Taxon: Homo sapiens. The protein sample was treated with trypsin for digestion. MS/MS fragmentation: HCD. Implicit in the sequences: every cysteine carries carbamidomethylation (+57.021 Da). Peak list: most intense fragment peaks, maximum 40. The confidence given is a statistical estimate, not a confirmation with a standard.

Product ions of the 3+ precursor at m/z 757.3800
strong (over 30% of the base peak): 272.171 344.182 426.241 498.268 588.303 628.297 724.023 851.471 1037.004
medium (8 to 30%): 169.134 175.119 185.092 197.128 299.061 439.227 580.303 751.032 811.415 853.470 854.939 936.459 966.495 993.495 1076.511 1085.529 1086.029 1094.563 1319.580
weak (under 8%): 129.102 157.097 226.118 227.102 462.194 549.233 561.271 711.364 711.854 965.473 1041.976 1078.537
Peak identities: 157.097: int(PS-28) | 169.134: a2 | 175.119: y1 | 185.092: int(PS) | 197.128: b2 | 226.118: int(PQ) | 227.102: int(PE) | 272.171: y2 | 426.241: y7(2+) | 498.268: y4 | 549.233: int(PSGGYS) | 561.271: b6 | 588.303: y10-18(2+) | 711.364: y12(2+) | 724.023: y20(3+) | 751.032: precursor-18(3+) | 811.415: y14(2+) | 851.471: y7 | 854.939: y15(2+) | 936.459: y16(2+) | 966.495: y8 | 993.495: y18(2+) | 1037.004: y19(2+) | 1076.511: b11 | 1085.529: y20(2+) | 1086.029: y20(2+)+i | 1094.563: y9
Peptide candidates:
- VPSGGYSSINNVQDPQKPEPR isolated at M+1: probable, 90%
Formula: C97H153N29O34
Calculated monoisotopic mass: 2268.1135 Da
Intensity explained: 78%
Protein's organism: Homo sapiens
Precursor neutral mass: 2269.118 Da (M+1 peak)